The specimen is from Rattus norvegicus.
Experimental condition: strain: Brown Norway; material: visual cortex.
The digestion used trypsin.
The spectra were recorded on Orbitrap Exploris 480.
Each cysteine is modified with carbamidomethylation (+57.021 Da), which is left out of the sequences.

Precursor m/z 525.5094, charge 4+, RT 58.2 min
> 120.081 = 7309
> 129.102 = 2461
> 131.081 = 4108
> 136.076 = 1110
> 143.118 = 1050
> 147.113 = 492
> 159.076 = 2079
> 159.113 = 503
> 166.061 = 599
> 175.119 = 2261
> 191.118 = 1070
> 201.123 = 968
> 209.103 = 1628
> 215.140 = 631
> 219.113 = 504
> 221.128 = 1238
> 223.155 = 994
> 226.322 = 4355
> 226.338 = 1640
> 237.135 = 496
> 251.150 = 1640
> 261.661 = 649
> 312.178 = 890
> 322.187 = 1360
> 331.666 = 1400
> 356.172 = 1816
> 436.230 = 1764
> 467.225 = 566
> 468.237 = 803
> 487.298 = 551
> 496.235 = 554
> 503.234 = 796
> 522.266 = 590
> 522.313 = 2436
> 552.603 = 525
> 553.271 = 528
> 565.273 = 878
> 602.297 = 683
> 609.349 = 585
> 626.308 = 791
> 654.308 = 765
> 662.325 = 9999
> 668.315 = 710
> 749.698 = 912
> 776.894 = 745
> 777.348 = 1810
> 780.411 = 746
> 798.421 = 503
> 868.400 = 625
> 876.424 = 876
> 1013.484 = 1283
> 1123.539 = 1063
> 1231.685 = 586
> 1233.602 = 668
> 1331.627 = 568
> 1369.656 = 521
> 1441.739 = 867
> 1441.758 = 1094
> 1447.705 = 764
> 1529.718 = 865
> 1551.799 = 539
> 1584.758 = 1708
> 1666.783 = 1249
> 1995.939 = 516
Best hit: EGLDDQGLTKDFGNSPLHR
ID confidence: fairly confident, 90%
Calculated mass: 2098.0079 Da
Backbone bonds with an ion: 6 of 18
From protein: Polypyrimidine tract-binding protein 2 (Ptbp2, Q66H20)
Protein's organism: Rattus norvegicus
Precursor neutral mass: 2098.008 Da
Order taken from the database: E1-Q6, G7-F12, G13-N14, P16-L17
Matched peaks: 175.12 y1, 312.18 y2, 522.31 y4, 261.66 y4^2, 609.35 y5, 780.41 y7, 1441.76 y13, 1551.80 y14-18, 776.89 y14-17^2, 159.08 a2, 120.08 immonium F
Another precursor seems to contribute: GTFAHLSELHCDKLHVDPENFR (5+, m/z 525.26): 322.19 y2, 436.23 y3, 565.27 y4, 662.33 y5, 777.35 y6, 876.42 y7, 1013.48 y8, 1529.72 y12, 1666.78 y13, 1995.94 y16